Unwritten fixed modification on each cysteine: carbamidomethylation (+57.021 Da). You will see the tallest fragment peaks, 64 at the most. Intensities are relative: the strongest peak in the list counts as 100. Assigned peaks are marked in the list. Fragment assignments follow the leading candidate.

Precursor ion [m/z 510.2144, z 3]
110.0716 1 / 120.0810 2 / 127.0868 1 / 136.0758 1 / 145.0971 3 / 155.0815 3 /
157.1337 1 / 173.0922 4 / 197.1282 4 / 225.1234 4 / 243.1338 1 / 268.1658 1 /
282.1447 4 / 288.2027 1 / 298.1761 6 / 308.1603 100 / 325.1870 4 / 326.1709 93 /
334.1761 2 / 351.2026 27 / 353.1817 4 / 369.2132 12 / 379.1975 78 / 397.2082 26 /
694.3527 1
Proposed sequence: none found

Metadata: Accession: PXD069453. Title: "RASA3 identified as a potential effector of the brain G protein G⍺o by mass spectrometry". In terms of species, the sample is from Mus musculus. Whole brain lysate pretreated with GDP or GTPγS; anti-Gαo or control IgG crosslinked-bead IP; short SDS-PAGE gel plug, in-gel trypsin digestion; nanoACQUITY UPLC C18, Q Exactive Plus DDA HCD. The sample: material: whole brain lysate immunoprecipitate; treatment: control IgG IP; extract: gel plug in-gel tryptic digest. The proteins were cleaved with trypsin. Instrument: Q Exactive Plus, HCD.